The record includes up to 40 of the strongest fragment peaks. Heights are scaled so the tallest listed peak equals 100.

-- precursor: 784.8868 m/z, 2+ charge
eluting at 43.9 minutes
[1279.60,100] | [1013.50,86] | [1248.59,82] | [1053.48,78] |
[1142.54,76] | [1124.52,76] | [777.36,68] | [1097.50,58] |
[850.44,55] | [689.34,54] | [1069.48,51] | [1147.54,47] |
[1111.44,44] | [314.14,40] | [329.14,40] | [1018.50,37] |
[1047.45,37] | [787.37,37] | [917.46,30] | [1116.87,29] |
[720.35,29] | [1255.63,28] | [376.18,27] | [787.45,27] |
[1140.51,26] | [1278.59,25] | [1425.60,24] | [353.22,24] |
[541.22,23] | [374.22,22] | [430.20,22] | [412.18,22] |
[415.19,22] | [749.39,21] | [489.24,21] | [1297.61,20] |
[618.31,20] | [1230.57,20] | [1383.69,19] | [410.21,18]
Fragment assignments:
y3 +AQR 374.22
y4 +D 489.24
y6 +FI 749.39
y7 +T 850.44
y8 +Y 1013.50
y9 +E 1142.54
y10 +L 1255.63
y11 +Q 1383.69
b3 +GQQ 314.14
y9-H2O 1124.52
b11-H2O 1248.59
int. EYTF 541.22
Candidate sequences:
1. GQQLEYTFIDAQR (high)
Mods: none
Elemental formula: C69H105N19O23
Calculated mass: 1567.7631 Da
Bond coverage: 8 of 12
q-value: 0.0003

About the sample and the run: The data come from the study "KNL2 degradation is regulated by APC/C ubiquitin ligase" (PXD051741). The sample under study is from Arabidopsis thaliana. Experimental condition: extract: IgG bead affinity purification, in-gel tryptic digest. Enzyme used for proteolysis: trypsin. Spectrometer: maXis.